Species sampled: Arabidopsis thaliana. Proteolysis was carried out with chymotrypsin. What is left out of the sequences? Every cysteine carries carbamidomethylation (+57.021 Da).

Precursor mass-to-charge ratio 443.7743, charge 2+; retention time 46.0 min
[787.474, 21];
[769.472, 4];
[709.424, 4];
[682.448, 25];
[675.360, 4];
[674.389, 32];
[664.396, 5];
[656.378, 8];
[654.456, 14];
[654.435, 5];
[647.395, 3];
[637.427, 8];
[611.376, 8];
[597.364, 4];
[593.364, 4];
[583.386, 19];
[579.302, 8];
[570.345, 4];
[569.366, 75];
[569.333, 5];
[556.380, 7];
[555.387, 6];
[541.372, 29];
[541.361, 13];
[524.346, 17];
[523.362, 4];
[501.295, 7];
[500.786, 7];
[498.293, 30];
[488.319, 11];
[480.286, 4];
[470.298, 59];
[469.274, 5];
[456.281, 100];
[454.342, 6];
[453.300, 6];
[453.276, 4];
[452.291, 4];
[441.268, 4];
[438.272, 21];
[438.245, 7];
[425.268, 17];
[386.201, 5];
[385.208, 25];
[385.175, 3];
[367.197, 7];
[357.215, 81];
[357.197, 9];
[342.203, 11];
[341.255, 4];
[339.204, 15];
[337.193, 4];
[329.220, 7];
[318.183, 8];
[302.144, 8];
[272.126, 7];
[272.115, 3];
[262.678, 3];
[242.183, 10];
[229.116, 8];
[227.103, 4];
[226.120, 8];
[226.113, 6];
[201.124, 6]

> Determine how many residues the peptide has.
A total of 7 residues.

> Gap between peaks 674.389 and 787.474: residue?
The peaks are 113.085 apart, matching leucine or isoleucine (L/I) with residue mass 113.084.

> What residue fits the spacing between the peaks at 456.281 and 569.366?
The match is leucine or isoleucine (L/I): gap 113.085, residue mass 113.084.

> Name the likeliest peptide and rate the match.
VLKDILW [secure, 99%]

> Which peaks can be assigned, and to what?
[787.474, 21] [y6];
[769.472, 4] [y6-H2O];
[709.424, 4] [?];
[682.448, 25] [b6];
[675.360, 4] [?];
[674.389, 32] [y5];
[664.396, 5] [?];
[656.378, 8] [y5-H2O];
[654.456, 14] [a6];
[654.435, 5] [?];
[647.395, 3] [?];
[637.427, 8] [?];
[611.376, 8] [?];
[597.364, 4] [?];
[593.364, 4] [?];
[583.386, 19] [?];
[579.302, 8] [?];
[570.345, 4] [?];
[569.366, 75] [b5];
[569.333, 5] [?];
[556.380, 7] [?];
[555.387, 6] [?];
[541.372, 29] [a5];
[541.361, 13] [?];
[524.346, 17] [?];
[523.362, 4] [?];
[501.295, 7] [?];
[500.786, 7] [?];
[498.293, 30] [?];
[488.319, 11] [?];
[480.286, 4] [?];
[470.298, 59] [int. LKDI];
[469.274, 5] [?];
[456.281, 100] [b4];
[454.342, 6] [?];
[453.300, 6] [?];
[453.276, 4] [?];
[452.291, 4] [?];
[441.268, 4] [?];
[438.272, 21] [b4-H2O];
[438.245, 7] [?];
[425.268, 17] [?];
[386.201, 5] [?];
[385.208, 25] [?];
[385.175, 3] [?];
[367.197, 7] [?];
[357.215, 81] [int. LKD];
[357.197, 9] [?];
[342.203, 11] [int. DIL];
[341.255, 4] [b3];
[339.204, 15] [?];
[337.193, 4] [?];
[329.220, 7] [?];
[318.183, 8] [y2];
[302.144, 8] [?];
[272.126, 7] [?];
[272.115, 3] [?];
[262.678, 3] [?];
[242.183, 10] [?];
[229.116, 8] [?];
[227.103, 4] [?];
[226.120, 8] [?];
[226.113, 6] [?];
[201.124, 6] [?]

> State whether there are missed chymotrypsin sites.
2 altogether: after L2 and L6.